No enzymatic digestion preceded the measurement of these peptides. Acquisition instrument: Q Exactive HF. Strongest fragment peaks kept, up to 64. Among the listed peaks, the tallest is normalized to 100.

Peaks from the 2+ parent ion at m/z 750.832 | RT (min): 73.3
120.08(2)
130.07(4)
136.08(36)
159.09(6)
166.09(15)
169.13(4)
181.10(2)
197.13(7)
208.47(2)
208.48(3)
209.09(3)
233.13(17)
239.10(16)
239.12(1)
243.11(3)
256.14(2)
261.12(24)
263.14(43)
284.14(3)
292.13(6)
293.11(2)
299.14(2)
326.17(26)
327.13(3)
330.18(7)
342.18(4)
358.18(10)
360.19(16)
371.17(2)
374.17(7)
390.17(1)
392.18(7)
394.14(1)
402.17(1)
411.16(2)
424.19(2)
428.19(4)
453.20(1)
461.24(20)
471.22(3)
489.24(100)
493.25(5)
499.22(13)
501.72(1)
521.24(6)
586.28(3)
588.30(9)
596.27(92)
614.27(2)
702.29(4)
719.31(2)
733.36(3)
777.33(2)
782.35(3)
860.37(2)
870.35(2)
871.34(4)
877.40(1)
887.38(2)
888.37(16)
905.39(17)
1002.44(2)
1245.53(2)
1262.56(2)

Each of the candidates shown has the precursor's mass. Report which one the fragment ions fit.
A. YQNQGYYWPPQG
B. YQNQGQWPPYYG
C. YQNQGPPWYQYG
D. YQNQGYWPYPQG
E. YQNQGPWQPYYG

Best fit: B
Series b and y, matched ions: 1 for A, 10 for B, 3 for C, 1 for D and 6 for E.

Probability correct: 99%
Labelled peaks:
239.10 y2
402.17 y3
499.22 y4
596.27 y5
782.35 y6
292.13 b2
719.31 b6
905.39 b7
1002.44 b8
1262.56 b10
702.29 b6-NH3
887.38 b7-H2O
888.37 b7-NH3
1245.53 b10-NH3
877.40 a7
358.18 internal PPY
371.17 internal QNQ
424.19 internal PYY
428.19 internal QNQG
521.24 internal PPYY
136.08 imm Y
159.09 imm W